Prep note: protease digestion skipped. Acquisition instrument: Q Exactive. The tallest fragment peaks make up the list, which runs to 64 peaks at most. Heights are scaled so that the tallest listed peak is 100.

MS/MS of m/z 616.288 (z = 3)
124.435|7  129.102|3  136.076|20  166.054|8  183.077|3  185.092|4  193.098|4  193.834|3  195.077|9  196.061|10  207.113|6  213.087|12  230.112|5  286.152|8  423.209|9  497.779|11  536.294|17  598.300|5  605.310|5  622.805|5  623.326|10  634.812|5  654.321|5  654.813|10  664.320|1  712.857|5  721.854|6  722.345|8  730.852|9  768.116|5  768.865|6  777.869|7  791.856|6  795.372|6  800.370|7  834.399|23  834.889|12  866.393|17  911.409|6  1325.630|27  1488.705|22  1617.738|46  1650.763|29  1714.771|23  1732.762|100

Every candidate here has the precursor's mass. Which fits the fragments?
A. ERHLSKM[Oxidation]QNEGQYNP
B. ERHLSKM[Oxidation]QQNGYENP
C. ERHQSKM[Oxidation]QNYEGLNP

Answer B: ERHLSKM[Oxidation]QQNGYENP.

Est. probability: 0.99
Peak labels: {"136.076": "imm Y", "213.087": "y(2)-NH3", "230.112": "y(2)", "286.152": "b(2)", "423.209": "b(3)", "536.294": "b(4)", "605.310": "b(5)-H2O", "623.326": "b(5)", "634.812": "b(10)²⁺", "654.321": "b(11)-H2O²⁺", "654.813": "b(11)-NH3²⁺", "800.370": "b(13)-H2O²⁺", "866.393": "b(14)²⁺", "1325.630": "b(11)", "1488.705": "b(12)", "1617.738": "b(13)", "1714.771": "b(14)-NH3"}